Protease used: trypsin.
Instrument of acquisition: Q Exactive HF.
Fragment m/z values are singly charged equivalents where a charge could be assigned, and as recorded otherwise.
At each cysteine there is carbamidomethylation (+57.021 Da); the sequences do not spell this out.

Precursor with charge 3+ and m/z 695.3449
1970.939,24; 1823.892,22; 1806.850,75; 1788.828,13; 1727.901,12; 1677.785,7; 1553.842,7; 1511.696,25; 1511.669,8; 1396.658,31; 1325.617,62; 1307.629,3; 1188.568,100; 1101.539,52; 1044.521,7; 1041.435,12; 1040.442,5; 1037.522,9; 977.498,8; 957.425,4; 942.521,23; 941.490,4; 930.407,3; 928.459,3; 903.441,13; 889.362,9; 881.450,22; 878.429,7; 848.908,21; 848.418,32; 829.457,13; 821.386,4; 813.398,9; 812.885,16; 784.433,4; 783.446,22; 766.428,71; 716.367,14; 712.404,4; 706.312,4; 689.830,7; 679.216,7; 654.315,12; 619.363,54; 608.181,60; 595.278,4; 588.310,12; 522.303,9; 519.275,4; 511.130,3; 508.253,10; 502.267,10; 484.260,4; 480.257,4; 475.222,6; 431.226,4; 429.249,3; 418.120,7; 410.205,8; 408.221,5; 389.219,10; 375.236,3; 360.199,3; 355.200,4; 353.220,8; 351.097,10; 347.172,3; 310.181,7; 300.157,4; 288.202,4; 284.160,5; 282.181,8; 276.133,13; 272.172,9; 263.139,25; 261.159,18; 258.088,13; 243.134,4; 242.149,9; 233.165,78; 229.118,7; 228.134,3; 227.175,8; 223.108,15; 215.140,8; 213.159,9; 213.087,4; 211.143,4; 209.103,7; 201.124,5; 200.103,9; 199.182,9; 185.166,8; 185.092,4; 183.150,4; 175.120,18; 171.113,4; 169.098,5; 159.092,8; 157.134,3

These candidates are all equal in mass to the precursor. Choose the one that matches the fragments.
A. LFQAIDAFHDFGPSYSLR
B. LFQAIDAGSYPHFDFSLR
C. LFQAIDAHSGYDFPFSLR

C, LFQAIDAHSGYDFPFSLR. Totals of matched b and y ions: 12 for A, 14 for B and 20 for C.

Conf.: 99%
Peak labels:
175.120: y1 +R
288.202: y2 +L
375.236: y3 +S
522.303: y4 +F
619.363: y5 +P
310.181: y5(2+)
766.428: y6 +F
881.450: y7 +D
1044.521: y8 +Y
1101.539: y9 +G
1188.568: y10 +S
1325.617: y11 +H
1396.658: y12 +A
1511.696: y13 +D
812.885: y14(2+) +I
848.418: y15(2+) +A
1823.892: y16 +Q
1970.939: y17 +F
261.159: b2 +LF
389.219: b3 +Q
1307.629: y11-H2O
654.315: y11-H2O(2+)
689.830: y12-H2O(2+)
1677.785: y15-H2O
1806.850: y16-NH3
903.441: y16-H2O(2+)
233.165: a2
200.103: internal QA
201.124: internal SL
209.103: internal AH
229.118: internal ID
276.133: internal FQ
300.157: internal AID
347.172: internal FQA